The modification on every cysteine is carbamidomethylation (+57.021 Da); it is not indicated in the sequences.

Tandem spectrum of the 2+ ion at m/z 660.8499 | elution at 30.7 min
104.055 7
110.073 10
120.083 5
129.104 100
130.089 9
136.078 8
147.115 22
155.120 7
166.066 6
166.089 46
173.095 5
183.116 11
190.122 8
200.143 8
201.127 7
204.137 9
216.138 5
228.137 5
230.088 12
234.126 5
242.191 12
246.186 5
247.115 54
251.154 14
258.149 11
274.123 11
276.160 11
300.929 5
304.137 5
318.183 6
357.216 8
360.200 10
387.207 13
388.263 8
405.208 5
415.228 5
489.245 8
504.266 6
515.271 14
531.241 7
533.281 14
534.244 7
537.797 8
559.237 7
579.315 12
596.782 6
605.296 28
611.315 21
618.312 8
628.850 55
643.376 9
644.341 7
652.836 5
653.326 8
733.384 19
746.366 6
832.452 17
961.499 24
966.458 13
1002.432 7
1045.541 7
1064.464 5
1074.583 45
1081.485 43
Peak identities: 104.06 imm M, 129.10 y1-H2O, 130.09 y1-NH3, 147.12 y1, 183.12 b2-CH4SO, 247.12 b2, 258.15 y2-H2O, 276.16 y2, 360.20 b3, 405.21 y3, 489.25 b4, 534.24 y4, 537.80 y9²⁺, 579.32 y10-CH4SO²⁺, 611.32 y10²⁺, 628.85 p-CH4SO²⁺, 644.34 y5-H2O, 733.38 y6, 832.45 y7, 961.50 y8, 1045.54 b9, 1074.58 y9
Possible sequences:
#1 VM(ox)IEVAKEEEK (firm)
Elemental formula: C56H97N13O21S; Theoretical neutral mass: 1319.6643 Da; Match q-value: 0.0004; Organism: Carnobacterium divergens; Neutral mass: 1319.685 Da
Apparently also in the isolation window: LKDGYQNWNGK [z=2] - 204.14 y2, 242.19 b2, 318.18 y3, 357.22 b3, 504.27 y4, 618.31 y5, 746.37 y6, 966.46 y8, 1081.49 y9

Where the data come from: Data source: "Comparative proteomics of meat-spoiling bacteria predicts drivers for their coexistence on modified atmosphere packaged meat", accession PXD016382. Sample conditions: material: bacterial cells; medium: meat simulation medium; time: exponential growth phase. The digest was prepared with trypsin. How were the spectra acquired? On Q Exactive HF-X, using HCD.